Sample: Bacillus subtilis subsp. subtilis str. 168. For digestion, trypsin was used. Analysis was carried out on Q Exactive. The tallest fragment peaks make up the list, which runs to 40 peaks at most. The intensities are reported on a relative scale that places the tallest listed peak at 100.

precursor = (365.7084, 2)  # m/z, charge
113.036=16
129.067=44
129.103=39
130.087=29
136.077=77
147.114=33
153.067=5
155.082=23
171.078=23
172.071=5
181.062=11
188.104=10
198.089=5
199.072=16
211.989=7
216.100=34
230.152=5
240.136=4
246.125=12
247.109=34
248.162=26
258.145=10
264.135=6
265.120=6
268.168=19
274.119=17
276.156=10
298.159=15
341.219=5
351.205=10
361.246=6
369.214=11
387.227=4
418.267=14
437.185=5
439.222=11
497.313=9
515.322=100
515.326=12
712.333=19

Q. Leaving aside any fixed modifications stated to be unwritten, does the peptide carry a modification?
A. No, none.

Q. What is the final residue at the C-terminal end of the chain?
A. Lysine, i.e. K.

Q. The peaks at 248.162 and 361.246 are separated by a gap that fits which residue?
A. The difference is 113.084, which corresponds to leucine or isoleucine (L/I), residue mass 113.084.

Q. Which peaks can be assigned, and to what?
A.
y1-H2O: 129.103
y1-NH3: 130.087
y1: 147.114
a2: 188.104
b2-H2O: 198.089
b2-NH3: 199.072
b2: 216.100
y2-H2O: 230.152
y2: 248.162
int. PGL: 268.168
y3: 361.246
int. PGLT: 369.214
y4: 418.267
y5-H2O: 497.313
y5: 515.322

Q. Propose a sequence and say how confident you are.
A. TNPGLTK [0.99]

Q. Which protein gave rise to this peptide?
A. Uncharacterized protein YceE (yceE, O34384), residues 16 to 22.

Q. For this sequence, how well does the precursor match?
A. Calculated m/z 365.7083 implies an error of +0.2 ppm.

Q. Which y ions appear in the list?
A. y1, y2, y3, y4 and y5.